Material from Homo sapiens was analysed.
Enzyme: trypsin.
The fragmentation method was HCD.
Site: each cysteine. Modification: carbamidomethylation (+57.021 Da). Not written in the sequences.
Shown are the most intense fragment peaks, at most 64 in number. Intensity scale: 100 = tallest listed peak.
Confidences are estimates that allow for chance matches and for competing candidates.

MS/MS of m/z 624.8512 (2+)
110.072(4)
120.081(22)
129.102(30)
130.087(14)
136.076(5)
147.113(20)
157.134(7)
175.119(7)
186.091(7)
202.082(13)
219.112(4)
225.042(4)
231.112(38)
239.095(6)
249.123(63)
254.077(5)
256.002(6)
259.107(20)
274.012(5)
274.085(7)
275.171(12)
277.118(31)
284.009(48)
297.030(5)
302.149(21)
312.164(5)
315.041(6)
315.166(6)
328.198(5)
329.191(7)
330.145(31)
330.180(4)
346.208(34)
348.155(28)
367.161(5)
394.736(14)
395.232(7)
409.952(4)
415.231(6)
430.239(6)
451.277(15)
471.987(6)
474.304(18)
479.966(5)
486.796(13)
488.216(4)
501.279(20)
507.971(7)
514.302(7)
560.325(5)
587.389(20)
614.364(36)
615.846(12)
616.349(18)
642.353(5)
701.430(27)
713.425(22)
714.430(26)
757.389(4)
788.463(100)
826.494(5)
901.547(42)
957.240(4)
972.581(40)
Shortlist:
1) EFALSNLKAGAK | 0.99
Molecular formula: C56H93N15O17 | Calculated monoisotopic mass: 1247.6874 Da | Error: +0.4 ppm | Bonds covered: 10 of 11 | Species: Homo sapiens | Measured neutral mass: 1247.688 Da | Residues whose order the peaks leave open: G10-A11
Annotated peaks:
147.113 y1
275.171 y3
346.208 y4
474.304 y5
587.389 y6
701.430 y7
788.463 y8
394.736 y8++
901.547 y9
451.277 y9++
972.581 y10
486.796 y10++
560.325 y11++
277.118 b2
348.155 b3
129.102 y1-H2O
130.087 y1-NH3
328.198 y4-H2O
259.107 b2-H2O
330.145 b3-H2O
757.389 b7-H2O
249.123 a2
615.846 precursor-H2O++
202.082 SN internal
219.112 FA internal
315.166 LSN internal
120.081 Imm-F
616.349 precursor-H2O++ iso1